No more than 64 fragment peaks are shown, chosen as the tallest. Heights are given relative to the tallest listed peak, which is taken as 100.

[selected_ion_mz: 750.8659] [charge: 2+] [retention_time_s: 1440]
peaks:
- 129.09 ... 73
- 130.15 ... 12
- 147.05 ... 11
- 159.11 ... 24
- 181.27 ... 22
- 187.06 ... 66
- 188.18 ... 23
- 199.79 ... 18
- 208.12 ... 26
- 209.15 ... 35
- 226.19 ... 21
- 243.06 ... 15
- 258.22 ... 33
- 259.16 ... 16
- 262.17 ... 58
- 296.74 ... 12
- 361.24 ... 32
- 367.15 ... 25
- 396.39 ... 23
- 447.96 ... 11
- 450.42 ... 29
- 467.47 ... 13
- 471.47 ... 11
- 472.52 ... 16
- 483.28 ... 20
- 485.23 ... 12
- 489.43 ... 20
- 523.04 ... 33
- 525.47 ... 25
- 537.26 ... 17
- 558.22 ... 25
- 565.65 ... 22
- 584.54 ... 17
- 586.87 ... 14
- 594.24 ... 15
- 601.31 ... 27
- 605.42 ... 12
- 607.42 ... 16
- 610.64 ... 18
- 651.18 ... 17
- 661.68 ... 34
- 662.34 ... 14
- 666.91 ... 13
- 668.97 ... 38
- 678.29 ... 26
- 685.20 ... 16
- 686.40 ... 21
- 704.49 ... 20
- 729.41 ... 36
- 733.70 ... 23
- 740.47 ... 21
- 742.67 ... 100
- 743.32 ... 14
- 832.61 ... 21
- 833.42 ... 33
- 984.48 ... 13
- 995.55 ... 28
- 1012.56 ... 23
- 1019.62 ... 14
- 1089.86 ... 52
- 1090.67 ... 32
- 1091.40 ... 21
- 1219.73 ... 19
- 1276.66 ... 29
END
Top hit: QPGEAGENQTKVDK (secure, 99%)
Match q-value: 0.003
Neutral mass: 1499.717 Da
Order not shown by the fragments: Q1-P2, G3-E4, G6-E7, N8-T10
Annotated peaks: y(1)-H2O at 129.09 | y(2) at 262.17 | y(10) at 1089.86 | b(2)-NH3 at 209.15 | y(3) at 361.24 | y(10) M+1 at 1090.67 | b(10)-NH3 at 995.55 | b(2)-H2O at 208.12 | b(10) at 1012.56 | b(2) at 226.19 | y(7) at 832.61 | b(5) at 483.28 | y(4) at 489.43 | b(7)-H2O at 651.18 | y(1) at 147.05

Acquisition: Sample: Synechococcus sp. Experimental condition: strain: WH7803; genotype: wild type; medium: ASW medium. The enzyme used for digestion was trypsin. Instrument and fragmentation method: Orbitrap Fusion, HCD. MS2 resolution: low (0.5 m/z tolerance).